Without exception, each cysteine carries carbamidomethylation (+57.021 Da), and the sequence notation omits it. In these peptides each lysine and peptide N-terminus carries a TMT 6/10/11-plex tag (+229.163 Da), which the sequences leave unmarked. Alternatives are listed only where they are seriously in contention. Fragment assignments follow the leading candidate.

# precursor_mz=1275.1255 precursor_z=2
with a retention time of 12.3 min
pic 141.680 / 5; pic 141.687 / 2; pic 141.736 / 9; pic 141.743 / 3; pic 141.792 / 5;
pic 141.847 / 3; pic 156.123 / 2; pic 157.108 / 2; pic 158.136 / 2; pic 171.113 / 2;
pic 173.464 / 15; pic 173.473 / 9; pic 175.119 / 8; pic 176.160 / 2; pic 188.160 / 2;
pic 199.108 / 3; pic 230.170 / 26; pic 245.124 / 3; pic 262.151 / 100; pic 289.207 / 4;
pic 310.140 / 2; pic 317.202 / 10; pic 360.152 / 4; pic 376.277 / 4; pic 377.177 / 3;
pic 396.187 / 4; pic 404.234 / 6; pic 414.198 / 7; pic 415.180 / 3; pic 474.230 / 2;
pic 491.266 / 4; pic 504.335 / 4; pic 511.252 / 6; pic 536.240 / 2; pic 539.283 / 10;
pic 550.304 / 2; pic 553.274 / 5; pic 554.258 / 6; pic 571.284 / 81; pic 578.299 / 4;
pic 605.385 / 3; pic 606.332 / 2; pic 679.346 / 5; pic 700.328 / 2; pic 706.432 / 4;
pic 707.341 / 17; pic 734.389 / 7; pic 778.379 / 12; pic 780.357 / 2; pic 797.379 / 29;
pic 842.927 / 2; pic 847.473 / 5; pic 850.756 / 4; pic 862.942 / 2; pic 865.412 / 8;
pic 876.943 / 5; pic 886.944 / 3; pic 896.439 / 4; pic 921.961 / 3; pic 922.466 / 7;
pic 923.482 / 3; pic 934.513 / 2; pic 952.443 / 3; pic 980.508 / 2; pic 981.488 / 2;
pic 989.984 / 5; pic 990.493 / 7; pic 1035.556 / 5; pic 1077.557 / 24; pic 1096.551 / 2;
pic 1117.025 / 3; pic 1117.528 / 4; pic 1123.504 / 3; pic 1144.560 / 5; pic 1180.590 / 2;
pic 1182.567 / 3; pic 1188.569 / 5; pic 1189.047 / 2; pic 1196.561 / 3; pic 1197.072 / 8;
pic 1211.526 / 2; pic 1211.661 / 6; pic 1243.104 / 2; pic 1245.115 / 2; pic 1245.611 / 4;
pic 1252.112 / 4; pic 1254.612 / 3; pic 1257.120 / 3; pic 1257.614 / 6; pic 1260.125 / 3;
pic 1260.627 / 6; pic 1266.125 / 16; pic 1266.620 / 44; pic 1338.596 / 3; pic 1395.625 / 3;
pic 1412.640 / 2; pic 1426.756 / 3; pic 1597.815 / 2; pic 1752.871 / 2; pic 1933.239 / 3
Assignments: y2 (262.15); y5 (571.28); parent-NH3^2+ (1266.62); y7 (797.38); tag ion (230.17); b5 (707.34); parent-H2O^2+ (1266.13); b6 (778.38); b1 (317.20); b7 (865.41); y1 (175.12); y16^2+ 13C (922.47); b16^2+ 13C (990.49); b2 (404.23); y9 (1211.66); y5-NH3 (554.26); a5 (679.35); b14^2+ (876.94); b19^2+ (1144.56); b16^2+ (989.98); y5-H2O (553.27); b3 (491.27); y20^2+ 13C (1117.53); b4 (578.30); a1 (289.21); y3-NH3 (360.15); y3 (377.18); b10 (1123.50); b12 (1338.60); y16^2+ (921.96); b8 (952.44); y2-NH3 (245.12); b13 (1395.63); y20^2+ (1117.03); y11 (1426.76); a4 (550.30); y4 (474.23); y14^2+ (842.93); b14 (1752.87); int(PEPPD) (536.24); y7-NH3 (780.36); y6 (700.33); y1-H2O (157.11); int(PPD) (310.14); y13 (1597.82)
Potential peptides:
1. SSSSEASSGNSQGKPEPPDSR (99%)
Monoisotopic mass: 2548.2407 Da
Precursor error: -1.7 ppm
Species: Chaetomium thermophilum
Neutral mass: 2548.236 Da
Residues whose order the peaks leave open: G9-N10, S11-Q12

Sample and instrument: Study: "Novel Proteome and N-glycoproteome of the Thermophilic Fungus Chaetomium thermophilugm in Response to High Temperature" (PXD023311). Sample from Thermochaetoides thermophila. Conditions of this sample: strain: CGMCC 3.17990; material: mycelium; medium: CCM medium; time: 3 days growth; temperature: 30, 50 and 55 °C mixed in one TMT set; fraction: 2. Digest: trypsin. Instrument: Q Exactive Plus (fragmentation by HCD).